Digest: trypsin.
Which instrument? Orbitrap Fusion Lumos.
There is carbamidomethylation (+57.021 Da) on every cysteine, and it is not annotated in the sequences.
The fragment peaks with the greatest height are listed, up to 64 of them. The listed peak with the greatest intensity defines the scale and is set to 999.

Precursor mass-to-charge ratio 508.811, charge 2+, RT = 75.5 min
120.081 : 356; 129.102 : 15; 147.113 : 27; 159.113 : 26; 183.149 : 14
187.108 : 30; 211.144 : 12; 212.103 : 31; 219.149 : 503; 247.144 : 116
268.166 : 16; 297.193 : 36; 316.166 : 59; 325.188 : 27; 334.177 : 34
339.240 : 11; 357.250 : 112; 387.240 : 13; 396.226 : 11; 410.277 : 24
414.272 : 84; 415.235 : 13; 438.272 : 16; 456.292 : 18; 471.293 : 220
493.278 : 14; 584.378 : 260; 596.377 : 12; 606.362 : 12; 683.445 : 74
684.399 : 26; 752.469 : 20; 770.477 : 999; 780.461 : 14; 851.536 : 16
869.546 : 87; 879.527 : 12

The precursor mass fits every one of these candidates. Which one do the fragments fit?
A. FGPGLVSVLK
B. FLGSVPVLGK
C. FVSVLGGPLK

Answer C: FVSVLGGPLK.

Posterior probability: 99%
Peak assignments:
147.113  y1
357.250  y3
414.272  y4
471.293  y5
584.378  y6
683.445  y7
770.477  y8
869.546  y9
247.144  b2
334.177  b3
129.102  y1-H2O
339.240  y3-H2O
752.469  y8-H2O
851.536  y9-H2O
316.166  b3-H2O
415.235  b4-H2O
219.149  a2
159.113  VS-CO internal
183.149  PL-CO internal
187.108  VS internal
211.144  PL internal
212.103  GGP internal
268.166  GPL internal
325.188  LGGP internal
120.081  immonium F